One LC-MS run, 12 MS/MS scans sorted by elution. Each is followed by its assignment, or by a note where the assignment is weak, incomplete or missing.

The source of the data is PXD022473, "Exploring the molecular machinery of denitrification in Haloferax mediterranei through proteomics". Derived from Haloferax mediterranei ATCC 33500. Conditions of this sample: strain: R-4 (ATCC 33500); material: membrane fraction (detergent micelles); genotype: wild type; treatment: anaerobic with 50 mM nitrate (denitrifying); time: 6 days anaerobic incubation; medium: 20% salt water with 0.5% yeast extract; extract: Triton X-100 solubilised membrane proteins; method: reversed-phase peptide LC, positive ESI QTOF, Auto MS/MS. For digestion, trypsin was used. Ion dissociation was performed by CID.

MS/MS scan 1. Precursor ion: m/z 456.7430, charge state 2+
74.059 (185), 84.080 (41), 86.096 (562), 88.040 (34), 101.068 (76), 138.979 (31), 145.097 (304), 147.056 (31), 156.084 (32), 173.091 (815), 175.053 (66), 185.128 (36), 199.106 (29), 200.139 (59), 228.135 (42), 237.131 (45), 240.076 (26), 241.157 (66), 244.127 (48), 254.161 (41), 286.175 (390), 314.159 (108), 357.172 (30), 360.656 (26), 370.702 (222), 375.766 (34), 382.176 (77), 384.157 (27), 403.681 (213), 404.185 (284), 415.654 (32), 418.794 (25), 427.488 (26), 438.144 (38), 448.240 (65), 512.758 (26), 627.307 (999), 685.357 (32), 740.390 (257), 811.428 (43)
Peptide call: no confident match

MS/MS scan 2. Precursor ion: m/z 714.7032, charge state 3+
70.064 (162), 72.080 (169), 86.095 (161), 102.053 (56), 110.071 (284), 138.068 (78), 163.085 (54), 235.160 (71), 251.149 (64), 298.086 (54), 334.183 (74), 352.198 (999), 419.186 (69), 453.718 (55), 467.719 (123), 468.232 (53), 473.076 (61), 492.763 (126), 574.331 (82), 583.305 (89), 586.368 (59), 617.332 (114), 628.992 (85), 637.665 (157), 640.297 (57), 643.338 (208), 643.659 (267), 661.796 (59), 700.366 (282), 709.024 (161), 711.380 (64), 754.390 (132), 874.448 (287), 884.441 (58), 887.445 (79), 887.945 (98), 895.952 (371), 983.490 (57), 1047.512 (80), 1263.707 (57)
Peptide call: TLHPEDGSPIIVEHGDK(carb)VR (confidence 35%) / none of these (confidence 65%)
Explained peaks:
- 352.198: b3
- 895.952: y16++
- 110.071: Imm-H
- 72.080: Imm-V
- 70.064: Imm-P
- 709.024: precursor-NH3+++
- 86.095: Imm-L/I
- 754.390: y6
- 467.719: b9++
- 617.332: y5
- 887.945: y16-NH3++ iso1
- 1047.512: b10
- 887.445: y16-NH3++
- 334.183: b3-H2O
- 419.186: b8++
- 251.149: internal LH

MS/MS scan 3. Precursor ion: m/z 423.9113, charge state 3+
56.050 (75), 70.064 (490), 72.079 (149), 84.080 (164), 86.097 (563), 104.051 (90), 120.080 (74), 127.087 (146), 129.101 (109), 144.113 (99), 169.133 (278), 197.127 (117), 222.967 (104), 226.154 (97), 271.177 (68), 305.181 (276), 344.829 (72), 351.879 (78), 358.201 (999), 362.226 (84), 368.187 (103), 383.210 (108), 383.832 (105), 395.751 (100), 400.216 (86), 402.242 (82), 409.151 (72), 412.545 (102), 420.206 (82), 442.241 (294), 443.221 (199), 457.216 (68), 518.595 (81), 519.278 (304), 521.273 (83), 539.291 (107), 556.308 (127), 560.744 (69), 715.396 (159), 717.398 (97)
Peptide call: K(carb)VNGIPVVDGTK (confidence 85%) / none of these (confidence 15%)
Modified residues: carbamylation on K1
Precursor error: +2.5 ppm
Explained intensity: 67%
From protein: Nitrous-oxide reductase (nosZ, I3R9L6)
Protein's organism: Haloferax mediterranei
Explained peaks:
- 358.201: y7++
- 86.097: Imm-L/I
- 70.064: Imm-P
- 519.278: y5
- 442.241: b4
- 169.133: internal PV-CO
- 305.181: y3
- 84.080: Imm-K-NH3
- 715.396: y7
- 72.079: Imm-V
- 127.087: b2-H2O++
- 197.127: internal PV
- 129.101: y1-H2O
- 368.187: b3-NH3
- 144.113: a1
- 420.206: y4
- 271.177: b2

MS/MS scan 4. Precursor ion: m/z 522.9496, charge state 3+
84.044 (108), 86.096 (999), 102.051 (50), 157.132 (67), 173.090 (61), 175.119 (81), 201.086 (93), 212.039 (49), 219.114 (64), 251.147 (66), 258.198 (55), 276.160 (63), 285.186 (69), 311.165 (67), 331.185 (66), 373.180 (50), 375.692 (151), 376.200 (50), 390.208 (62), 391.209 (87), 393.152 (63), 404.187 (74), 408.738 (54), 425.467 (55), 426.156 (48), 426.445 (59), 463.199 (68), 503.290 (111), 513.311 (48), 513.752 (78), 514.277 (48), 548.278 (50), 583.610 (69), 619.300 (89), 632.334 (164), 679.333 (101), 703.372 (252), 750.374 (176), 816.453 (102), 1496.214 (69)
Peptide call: LHTTPEAIAELNTR with an M+1 precursor (confidence 99%)
Modified residues: none
Explained intensity: 65%
From protein: 3-hydroxy-3-methylglutaryl coenzyme A reductase (hmgR, I3R7S7)
Protein's organism: Haloferax mediterranei
Explained peaks:
- 86.096: Imm-L/I
- 703.372: y6
- 750.374: b7
- 632.334: y5
- 375.692: b7++
- 503.290: y4
- 84.044: Imm-E-H2O
- 816.453: y7
- 679.333: b6
- 201.086: internal EA
- 175.119: y1
- 251.147: b2
- 276.160: y2
- 390.208: y3
- 173.090: internal EA-CO
- 408.738: y7++
- 373.180: y3-NH3

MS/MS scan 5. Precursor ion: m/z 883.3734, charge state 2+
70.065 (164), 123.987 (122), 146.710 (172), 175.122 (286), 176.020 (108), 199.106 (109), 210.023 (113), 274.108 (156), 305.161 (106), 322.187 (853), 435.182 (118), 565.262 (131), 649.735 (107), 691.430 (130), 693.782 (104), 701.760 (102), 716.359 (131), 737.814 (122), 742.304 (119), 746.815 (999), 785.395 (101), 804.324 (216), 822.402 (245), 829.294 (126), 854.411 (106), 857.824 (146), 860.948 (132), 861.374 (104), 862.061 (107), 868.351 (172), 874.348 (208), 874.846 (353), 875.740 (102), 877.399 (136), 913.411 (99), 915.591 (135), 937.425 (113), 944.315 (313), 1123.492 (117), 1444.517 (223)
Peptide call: ASDAFEGEDVSANEFR with a sodium ion in place of a proton (+21.982 Da); the site is not settled (confidence 90%)
From protein: Poly(3-hydroxyalkanoate) polymerase subunit PhaE (phaE, I3R9Z3)
Protein's organism: Haloferax mediterranei
Explained peaks:
- 746.815: y13++
- 322.187: y2
- 874.846: precursor-NH3++
- 944.315: b9
- 175.122: y1
- 822.402: y7
- 1444.517: b14
- 804.324: y14++
- 874.348: precursor-H2O++
- 274.108: b3
- 565.262: y4
- 829.294: b8
- 737.814: y13-H2O++
- 1123.492: y10
- 937.425: y8
- 305.161: y2-NH3

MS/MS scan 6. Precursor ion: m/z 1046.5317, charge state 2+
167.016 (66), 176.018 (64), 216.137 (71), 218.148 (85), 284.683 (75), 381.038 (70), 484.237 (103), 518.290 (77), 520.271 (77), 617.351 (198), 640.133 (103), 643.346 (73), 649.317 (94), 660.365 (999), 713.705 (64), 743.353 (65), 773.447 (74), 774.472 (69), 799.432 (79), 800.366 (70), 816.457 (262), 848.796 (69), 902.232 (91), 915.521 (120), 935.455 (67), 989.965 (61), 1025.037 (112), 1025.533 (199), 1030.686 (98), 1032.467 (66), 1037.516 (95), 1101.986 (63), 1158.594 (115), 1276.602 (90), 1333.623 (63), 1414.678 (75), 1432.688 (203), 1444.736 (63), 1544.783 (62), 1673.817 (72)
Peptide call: LSAFETGEVDQVGVPSSK(carb)AK (confidence 40%) / none of these (confidence 60%)
Explained peaks:
- 660.365: y6
- 816.457: y8
- 1432.688: b14
- 915.521: y9
- 1158.594: y11
- 1037.516: precursor-H2O++
- 649.317: b6
- 1276.602: b12
- 218.148: y2
- 799.432: y8-NH3
- 1414.678: b14-H2O
- 643.346: y6-NH3
- 1673.817: y16
- 1333.623: b13
- 1544.783: y15

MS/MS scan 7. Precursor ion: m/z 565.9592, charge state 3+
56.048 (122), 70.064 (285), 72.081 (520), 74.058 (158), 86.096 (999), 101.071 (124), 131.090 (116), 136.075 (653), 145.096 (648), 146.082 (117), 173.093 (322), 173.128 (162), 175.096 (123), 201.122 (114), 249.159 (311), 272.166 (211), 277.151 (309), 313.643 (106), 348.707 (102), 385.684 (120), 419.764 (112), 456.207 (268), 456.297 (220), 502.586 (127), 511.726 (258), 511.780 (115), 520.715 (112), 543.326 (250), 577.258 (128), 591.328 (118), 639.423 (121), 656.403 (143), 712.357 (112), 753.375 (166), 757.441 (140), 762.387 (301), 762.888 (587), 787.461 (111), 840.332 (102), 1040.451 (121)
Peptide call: TAGGTDLDSVTLSPALR plus a sodium ion in place of a proton (+21.982 Da), site not determined (confidence 40%) / none of these (confidence 60%)
Explained peaks:
- 86.096: Imm-L/I
- 145.096: a2
- 72.081: Imm-V
- 173.093: b2
- 762.387: y15++
- 70.064: Imm-P
- 543.326: y5
- 456.297: y4
- 272.166: y5++
- 753.375: y15-H2O++
- 173.128: internal VT-CO
- 656.403: y6
- 1040.451: b11
- 201.122: internal VT
- 419.764: y8-H2O++
- 840.332: b9

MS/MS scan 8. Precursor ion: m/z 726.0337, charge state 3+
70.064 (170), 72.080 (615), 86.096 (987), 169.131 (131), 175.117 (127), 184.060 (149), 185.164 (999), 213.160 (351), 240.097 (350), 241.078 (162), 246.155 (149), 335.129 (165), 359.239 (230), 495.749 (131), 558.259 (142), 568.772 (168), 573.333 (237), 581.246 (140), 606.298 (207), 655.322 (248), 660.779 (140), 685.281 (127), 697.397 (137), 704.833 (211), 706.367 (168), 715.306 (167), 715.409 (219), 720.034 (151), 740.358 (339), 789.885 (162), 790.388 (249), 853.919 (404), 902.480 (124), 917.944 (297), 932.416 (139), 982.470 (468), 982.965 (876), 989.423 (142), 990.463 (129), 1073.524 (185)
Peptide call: VIEQQVAAELDGADAADVIAR with a sodium ion in place of a proton (+21.982 Da) (unlocalised) (confidence 90%)
From protein: Protein-export membrane protein SecD (secD, I3R6A1)
Protein's organism: Haloferax mediterranei
Explained peaks:
- 185.164: a2
- 86.096: Imm-L/I
- 982.965: y19++ iso1
- 72.080: Imm-V
- 982.470: y19++
- 853.919: y17++
- 213.160: b2
- 740.358: y15++
- 917.944: y18++
- 790.388: y16++ iso1
- 573.333: y5
- 359.239: y3
- 715.409: y7
- 704.833: y14++
- 1073.524: y11
- 789.885: y16++
- 720.034: precursor-H2O+++
- 246.155: y2
- 697.397: b6
- 175.117: y1

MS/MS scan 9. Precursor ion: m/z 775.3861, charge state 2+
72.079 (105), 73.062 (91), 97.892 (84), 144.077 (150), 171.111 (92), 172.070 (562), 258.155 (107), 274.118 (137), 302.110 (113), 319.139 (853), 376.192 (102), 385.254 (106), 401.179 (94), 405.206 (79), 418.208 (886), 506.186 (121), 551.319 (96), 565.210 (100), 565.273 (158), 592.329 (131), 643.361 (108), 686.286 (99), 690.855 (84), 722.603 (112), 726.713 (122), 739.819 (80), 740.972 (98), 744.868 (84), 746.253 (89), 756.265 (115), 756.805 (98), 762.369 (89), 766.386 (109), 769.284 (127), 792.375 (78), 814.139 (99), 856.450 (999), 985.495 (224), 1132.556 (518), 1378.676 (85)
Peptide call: (carb)-QFVFEPGTSEPLR (confidence 90%)
Modified residues: carbamylation on the N-terminus
Precursor error: +0.3 ppm
Explained intensity: 65%
From protein: Cytochrome C oxidase subunit II (cbaB, I3R352)
Protein's organism: Haloferax mediterranei
Explained peaks:
- 856.450: y8
- 418.208: b3
- 319.139: b2
- 172.070: b1
- 1132.556: y10
- 985.495: y9
- 565.273: b4
- 144.077: a1
- 302.110: b2-NH3
- 766.386: precursor-H2O++
- 385.254: y3
- 72.079: Imm-V
- 401.179: b3-NH3
- 1378.676: y12

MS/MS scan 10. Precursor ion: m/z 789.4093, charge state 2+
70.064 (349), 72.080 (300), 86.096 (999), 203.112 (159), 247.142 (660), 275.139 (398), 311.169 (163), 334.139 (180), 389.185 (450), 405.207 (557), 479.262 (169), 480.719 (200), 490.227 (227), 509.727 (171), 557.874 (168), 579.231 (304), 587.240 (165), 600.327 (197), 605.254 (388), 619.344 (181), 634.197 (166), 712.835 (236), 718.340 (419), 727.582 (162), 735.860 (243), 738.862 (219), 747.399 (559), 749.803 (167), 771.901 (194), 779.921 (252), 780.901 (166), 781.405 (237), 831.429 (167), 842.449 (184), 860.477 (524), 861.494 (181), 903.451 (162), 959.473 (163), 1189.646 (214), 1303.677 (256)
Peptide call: (+26)-TFNTDLLQTLETR (confidence 90%)
Modified residues: an acetaldehyde adduct on the N-terminus
Precursor error: -3.6 ppm
Explained intensity: 60%
From protein: succinate dehydrogenase (sdhA, I3R8D5)
Protein's organism: Haloferax mediterranei
Explained peaks:
- 86.096: Imm-L/I
- 247.142: a2
- 747.399: y6
- 405.207: y3
- 860.477: y7
- 389.185: b3
- 718.340: b6
- 275.139: b2
- 605.254: b5
- 1303.677: y11
- 781.405: precursor-NH3++ iso1
- 490.227: b4
- 1189.646: y10
- 619.344: y5
- 831.429: b7
- 780.901: precursor-NH3++
- 587.240: b5-H2O
- 959.473: b8

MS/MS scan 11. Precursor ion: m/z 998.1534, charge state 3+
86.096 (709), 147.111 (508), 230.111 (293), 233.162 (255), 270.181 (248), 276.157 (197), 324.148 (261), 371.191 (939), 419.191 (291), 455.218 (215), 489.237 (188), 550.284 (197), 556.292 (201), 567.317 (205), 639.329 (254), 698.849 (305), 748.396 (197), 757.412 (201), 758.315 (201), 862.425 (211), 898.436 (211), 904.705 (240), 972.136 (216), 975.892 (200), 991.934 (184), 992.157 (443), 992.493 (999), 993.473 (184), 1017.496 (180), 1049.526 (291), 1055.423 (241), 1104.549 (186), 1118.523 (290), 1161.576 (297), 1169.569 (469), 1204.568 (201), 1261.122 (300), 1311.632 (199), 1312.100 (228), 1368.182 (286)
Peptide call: QELTLATTTSTYDTGLLDALNPVFEEK with a sodium ion in place of a proton (+21.982 Da); the site is not settled (confidence 40%) / none of these (confidence 60%)
Explained peaks:
- 992.493: precursor-NH3+++
- 371.191: b3
- 86.096: Imm-L/I
- 147.111: y1
- 992.157: precursor-H2O+++
- 1261.122: y23++
- 1161.576: y10
- 230.111: a2
- 1118.523: y20++
- 1368.182: y25++
- 639.329: b6-NH3
- 455.218: b4-NH3
- 862.425: y7
- 567.317: b5-H2O
- 1204.568: y22++
- 757.412: b7
- 1311.632: y24++
- 748.396: y6
- 276.157: y2
- 1017.496: y18++

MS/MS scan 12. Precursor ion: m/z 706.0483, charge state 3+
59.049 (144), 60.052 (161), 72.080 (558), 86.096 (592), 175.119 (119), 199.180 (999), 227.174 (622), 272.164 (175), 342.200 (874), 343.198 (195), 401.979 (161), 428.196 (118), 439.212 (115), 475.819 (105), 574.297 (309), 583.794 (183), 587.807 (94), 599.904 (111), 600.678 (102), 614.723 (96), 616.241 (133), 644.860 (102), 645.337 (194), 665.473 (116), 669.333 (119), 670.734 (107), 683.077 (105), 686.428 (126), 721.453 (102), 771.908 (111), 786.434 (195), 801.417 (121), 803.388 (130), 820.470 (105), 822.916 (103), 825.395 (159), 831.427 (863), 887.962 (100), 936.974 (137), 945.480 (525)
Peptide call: LLDLPEVLGETLGVAGDVQR plus a sodium ion in place of a proton (+21.982 Da), site not determined (confidence 40%) / none of these (confidence 60%)
Explained peaks:
- 199.180: a2
- 342.200: b3
- 831.427: y16++
- 227.174: b2
- 86.096: Imm-L/I
- 72.080: Imm-V
- 945.480: y18++
- 574.297: y5
- 645.337: y6
- 583.794: y11++
- 936.974: y18-NH3++
- 801.417: y8
- 175.119: y1
- 822.916: y16-NH3++
- 887.962: y17++